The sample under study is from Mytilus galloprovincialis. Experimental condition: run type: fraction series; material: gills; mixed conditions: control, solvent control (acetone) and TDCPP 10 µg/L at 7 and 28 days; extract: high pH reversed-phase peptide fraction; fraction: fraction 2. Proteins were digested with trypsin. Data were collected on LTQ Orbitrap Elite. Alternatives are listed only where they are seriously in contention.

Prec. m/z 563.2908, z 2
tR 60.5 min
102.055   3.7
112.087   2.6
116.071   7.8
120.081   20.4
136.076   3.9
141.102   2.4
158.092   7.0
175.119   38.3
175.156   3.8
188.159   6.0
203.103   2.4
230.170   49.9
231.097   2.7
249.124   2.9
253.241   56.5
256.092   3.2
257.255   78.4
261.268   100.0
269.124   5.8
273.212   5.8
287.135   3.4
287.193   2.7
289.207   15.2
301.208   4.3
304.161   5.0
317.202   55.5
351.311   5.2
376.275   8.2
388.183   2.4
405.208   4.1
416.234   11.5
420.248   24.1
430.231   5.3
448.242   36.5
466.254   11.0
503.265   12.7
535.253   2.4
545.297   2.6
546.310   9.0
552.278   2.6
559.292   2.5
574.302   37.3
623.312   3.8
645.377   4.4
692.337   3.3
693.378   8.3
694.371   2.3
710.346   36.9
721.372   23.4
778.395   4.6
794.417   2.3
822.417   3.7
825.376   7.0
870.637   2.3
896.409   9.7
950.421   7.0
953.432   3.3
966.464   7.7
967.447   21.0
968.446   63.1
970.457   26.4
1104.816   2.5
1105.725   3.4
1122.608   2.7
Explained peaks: [(175.119, "y1"), (304.161, "y2"), (405.208, "y3"), (552.278, "y4"), (623.312, "y5"), (710.346, "y6"), (825.376, "y7"), (301.208, "b1"), (416.234, "b2"), (503.265, "b3"), (574.302, "b4"), (721.372, "b5"), (822.417, "b6"), (158.092, "y1-NH3"), (287.135, "y2-NH3"), (388.183, "y3-NH3"), (535.253, "y4-NH3"), (692.337, "y6-H2O"), (273.212, "a1"), (546.310, "a4"), (693.378, "a5"), (102.055, "immonium E"), (112.087, "immonium R-NH3"), (120.081, "immonium F"), (230.170, "cleaved tag")]
What it could be: {"[TMT6plex]-ADSAFTER": 0.99}
Modifications: a TMT 6/10/11-plex tag on the N-terminus; Calculated monoisotopic mass: 1124.5665 Da; Mass error: +0.5 ppm; Share of listed intensity explained: 34%; Protein match: non-specific serine/threonine protein kinase (MGAL_10B001081, A0A8B6HD03); Residues: 113-120; Observed mass: 1124.567 Da